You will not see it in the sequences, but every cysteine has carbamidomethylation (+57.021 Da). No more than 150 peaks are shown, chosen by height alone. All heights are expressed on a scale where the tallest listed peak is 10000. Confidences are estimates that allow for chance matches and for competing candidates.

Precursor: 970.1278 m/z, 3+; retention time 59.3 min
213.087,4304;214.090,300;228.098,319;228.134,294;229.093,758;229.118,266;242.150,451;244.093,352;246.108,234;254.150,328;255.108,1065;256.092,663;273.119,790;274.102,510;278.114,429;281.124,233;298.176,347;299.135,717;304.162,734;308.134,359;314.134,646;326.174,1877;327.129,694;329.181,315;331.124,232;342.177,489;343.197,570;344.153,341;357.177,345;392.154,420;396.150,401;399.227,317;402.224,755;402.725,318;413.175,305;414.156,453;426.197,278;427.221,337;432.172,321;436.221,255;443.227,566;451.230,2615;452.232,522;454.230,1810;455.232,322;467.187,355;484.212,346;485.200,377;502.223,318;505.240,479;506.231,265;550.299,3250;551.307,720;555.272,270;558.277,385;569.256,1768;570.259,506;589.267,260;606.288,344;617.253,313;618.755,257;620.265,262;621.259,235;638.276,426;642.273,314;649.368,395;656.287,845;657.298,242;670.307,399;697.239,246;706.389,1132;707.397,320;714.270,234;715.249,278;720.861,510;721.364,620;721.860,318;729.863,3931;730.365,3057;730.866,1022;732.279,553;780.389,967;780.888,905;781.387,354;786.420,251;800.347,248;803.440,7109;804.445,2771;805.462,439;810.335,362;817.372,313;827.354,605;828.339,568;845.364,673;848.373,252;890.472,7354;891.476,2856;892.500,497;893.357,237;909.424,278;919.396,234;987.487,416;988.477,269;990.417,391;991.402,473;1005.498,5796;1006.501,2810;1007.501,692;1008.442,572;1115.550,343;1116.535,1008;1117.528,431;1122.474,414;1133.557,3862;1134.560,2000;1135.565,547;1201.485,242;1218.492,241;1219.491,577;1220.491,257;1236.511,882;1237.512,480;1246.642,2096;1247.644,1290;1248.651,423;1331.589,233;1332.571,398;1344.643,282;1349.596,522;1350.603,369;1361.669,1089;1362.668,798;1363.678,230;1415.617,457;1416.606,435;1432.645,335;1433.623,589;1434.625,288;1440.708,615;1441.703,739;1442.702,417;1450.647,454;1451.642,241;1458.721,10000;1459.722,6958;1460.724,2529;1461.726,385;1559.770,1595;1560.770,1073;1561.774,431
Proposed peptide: ANSASAN[+0.9840]DLYNNLTPDLQDSPGVVFER (confidence 0.75); else AN[+0.9840]SASANDLYNNLTPDLQDSPGVVFER (confidence 0.20)
The doubt is over which residue is modified.
Protein: Soluble lytic murein transglycosylase SdpA (sdpA, A0A0H3C7P1)
Protein positions: 245-271
Taxon: Caulobacter vibrioides
Precursor neutral mass: 2907.362 Da
Marked peaks, taking the likeliest candidate:
mz,ion
213.087,internal-PD
214.090,internal-PD iso1
228.098,internal-SAS-H2O
228.134,internal-NL
229.093,internal-NN
229.118,internal-DL
242.150,internal-LQ
244.093,internal-QD
246.108,internal-SAS
254.150,internal-PGV
255.108,b3-H2O
256.092,b3-NH3
273.119,b3
274.102,internal-SAN[+0.9840]
278.114,internal-YN
304.162,y2
314.134,internal-TPD
327.129,b4-NH3
329.181,internal-NLT
331.124,internal-QDS
342.177,internal-NNL
344.153,b4
357.177,internal-DLQ
392.154,internal-YNN
402.224,y7++
402.725,y7++ iso1
413.175,b5-H2O
427.221,internal-LTPD
443.227,internal-NNLT
451.230,y3
452.232,y3 iso1
454.230,internal-PDLQ
455.232,internal-PDLQ iso1
484.212,b6-H2O
485.200,b6-NH3
502.223,b6
505.240,internal-LYNN
550.299,y4
551.307,y4 iso1
558.277,y10-H2O++
569.256,internal-PDLQD
570.259,internal-PDLQD iso1
617.253,b7
649.368,y5
656.287,internal-PDLQDS
706.389,y6
707.397,y6 iso1
714.270,b8-H2O
715.249,b8-NH3
720.861,y13-H2O++
721.364,y13-H2O++ iso1
721.860,y13-H2O++ iso2
729.863,y13++
730.365,y13++ iso1
730.866,y13++ iso2
732.279,b8
780.389,y14++
780.888,y14++ iso1
781.387,y14++ iso2
786.420,y7-NH3
803.440,y7
804.445,y7 iso1
817.372,a9
827.354,b9-H2O
828.339,b9-NH3
845.364,b9
890.472,y8
891.476,y8 iso1
987.487,y9-H2O
988.477,y9-NH3
990.417,b10-H2O
991.402,b10-NH3
1005.498,y9
1006.501,y9 iso1
1007.501,y9 iso2
1115.550,y10-H2O
1116.535,y10-NH3
1122.474,b11
1133.557,y10
1134.560,y10 iso1
1135.565,y10 iso2
1218.492,b12-H2O
1219.491,b12-NH3
1220.491,b12-NH3 iso1
1236.511,b12
1237.512,b12 iso1
1246.642,y11
1247.644,y11 iso1
1248.651,y11 iso2
1331.589,b13-H2O
1332.571,b13-NH3
1344.643,y12-NH3
1349.596,b13
1350.603,b13 iso1
1361.669,y12
1362.668,y12 iso1
1363.678,y12 iso2
1432.645,b14-H2O
1433.623,b14-NH3
1434.625,b14-NH3 iso1
1440.708,y13-H2O
1441.703,y13-NH3
1442.702,y13-NH3 iso1
1450.647,b14
1451.642,b14 iso1
1458.721,y13
1459.722,y13 iso1
1460.724,y13 iso2
1461.726,y13 iso3
1559.770,y14
1560.770,y14 iso1
1561.774,y14 iso2

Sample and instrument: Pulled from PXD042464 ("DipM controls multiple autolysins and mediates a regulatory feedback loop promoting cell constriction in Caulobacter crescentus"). organism=Caulobacter vibrioides. The sample: strain: NA1000 derivative; material: cells; extract: anti-FLAG co-immunoprecipitation after formaldehyde crosslinking. The protease here was trypsin. The peptide ions were fragmented by HCD; the mass spectrometer was Q Exactive Plus.